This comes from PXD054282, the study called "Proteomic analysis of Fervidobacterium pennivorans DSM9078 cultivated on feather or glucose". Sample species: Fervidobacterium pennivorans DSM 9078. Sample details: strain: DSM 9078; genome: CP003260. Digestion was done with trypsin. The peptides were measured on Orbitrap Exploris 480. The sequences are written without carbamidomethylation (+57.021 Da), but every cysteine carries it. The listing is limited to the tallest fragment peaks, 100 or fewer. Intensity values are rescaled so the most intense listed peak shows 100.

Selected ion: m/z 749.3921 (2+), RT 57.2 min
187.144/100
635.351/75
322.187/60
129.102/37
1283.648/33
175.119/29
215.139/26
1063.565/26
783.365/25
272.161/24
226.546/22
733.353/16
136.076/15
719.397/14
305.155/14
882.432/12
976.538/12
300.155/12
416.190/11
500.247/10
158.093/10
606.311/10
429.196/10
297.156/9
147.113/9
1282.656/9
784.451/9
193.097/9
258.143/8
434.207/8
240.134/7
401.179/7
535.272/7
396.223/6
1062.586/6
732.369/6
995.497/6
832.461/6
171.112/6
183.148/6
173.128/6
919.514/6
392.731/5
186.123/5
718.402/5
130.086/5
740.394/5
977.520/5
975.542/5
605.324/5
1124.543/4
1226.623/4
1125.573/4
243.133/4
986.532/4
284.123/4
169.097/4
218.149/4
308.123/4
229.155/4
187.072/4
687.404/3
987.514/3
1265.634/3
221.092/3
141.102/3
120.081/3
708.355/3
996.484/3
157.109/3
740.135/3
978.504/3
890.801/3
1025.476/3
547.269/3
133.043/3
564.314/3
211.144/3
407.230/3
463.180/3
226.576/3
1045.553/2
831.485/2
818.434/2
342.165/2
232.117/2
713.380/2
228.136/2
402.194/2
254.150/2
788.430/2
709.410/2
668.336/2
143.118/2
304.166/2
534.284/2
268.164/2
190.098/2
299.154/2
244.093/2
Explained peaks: 147.113 (y1 +K), 218.149 (y2 +A), 535.272 (y5 +TQ(deam)S), 606.311 (y6 +A), 719.397 (y7 +L), 919.514 (y9 +SI), 976.538 (y10 +G), 1063.565 (y11 +S), 1226.623 (y12 +Y), 1283.648 (y13 +G), 215.139 (b2 +TI), 272.161 (b3 +G), 129.102 (y1-H2O), 130.086 (y1-NH3), 1045.553 (y11-H2O), 1265.634 (y13-H2O), 254.150 (b3-H2O), 187.144 (a2), 740.394 (p-H2O^2), 240.134 (int. GSI-H2O), 258.143 (int. GSI), 308.123 (int. GYS), 136.076 (immonium Y)
Likeliest peptide: TIGYSGSILATQ(deam)SAK (confidence 0.95)
Modifications: deamidation on Q12 | Mass error: -1.7 ppm | Backbone bonds with an ion: 10 of 14 | Protein's organism: Fervidobacterium pennivorans | Precursor neutral mass: 1496.770 Da